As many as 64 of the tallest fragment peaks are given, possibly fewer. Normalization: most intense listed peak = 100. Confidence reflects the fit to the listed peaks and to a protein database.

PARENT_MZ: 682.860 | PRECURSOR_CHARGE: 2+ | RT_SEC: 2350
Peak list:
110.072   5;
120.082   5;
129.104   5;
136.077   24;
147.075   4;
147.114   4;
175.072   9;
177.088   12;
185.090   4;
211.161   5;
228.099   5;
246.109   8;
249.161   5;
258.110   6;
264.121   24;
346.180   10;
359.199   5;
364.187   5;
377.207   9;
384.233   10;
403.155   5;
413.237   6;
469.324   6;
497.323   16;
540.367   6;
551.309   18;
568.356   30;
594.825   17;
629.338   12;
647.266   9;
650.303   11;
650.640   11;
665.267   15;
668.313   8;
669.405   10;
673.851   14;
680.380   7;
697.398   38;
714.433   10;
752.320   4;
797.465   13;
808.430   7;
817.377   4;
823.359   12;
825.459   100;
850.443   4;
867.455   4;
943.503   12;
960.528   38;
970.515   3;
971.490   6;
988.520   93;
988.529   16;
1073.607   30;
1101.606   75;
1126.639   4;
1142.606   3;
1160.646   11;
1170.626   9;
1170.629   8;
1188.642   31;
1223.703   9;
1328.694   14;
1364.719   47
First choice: RVQLAEQYLSSA
Estimated probability: 99%
Modifications: none; Chemical formula: C59H97N17O20; Monoisotopic mass: 1363.7096 Da; Share of listed intensity explained: 78%; Specificity: one end was not made by the enzyme
Peaks accounted for: Y immonium (136.077), int. SS-CO (147.075), int. SS (175.072), y2 (177.088), y3-H2O (246.109), int. EQ (258.110), y3 (264.121), int. YLS-H2O (346.180), y4-H2O (359.199), int. YLS (364.187), y4 (377.207), b3 (384.233), b7++ (413.237), a4 (469.324), b4 (497.323), a5 (540.367), b9++ (551.309), b5 (568.356), b10++ (594.825), b11-H2O++ (629.338), y6-H2O (650.303), y6 (668.313), a6 (669.405), parent-H2O++ (673.851), b6-NH3 (680.380), b6 (697.398), a7 (797.465), b7-NH3 (808.430), b7 (825.459), a8 (960.528), b8-H2O (970.515), b8-NH3 (971.490), b8 (988.520), b9 (1101.606), a10 (1160.646), b10-H2O (1170.626), b10 (1188.642), parent (1364.719)

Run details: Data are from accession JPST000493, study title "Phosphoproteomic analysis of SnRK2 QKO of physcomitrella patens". Experimental condition: organism: Physcomitrella patens. Digested with trypsin. Source instrument: TripleTOF 5600.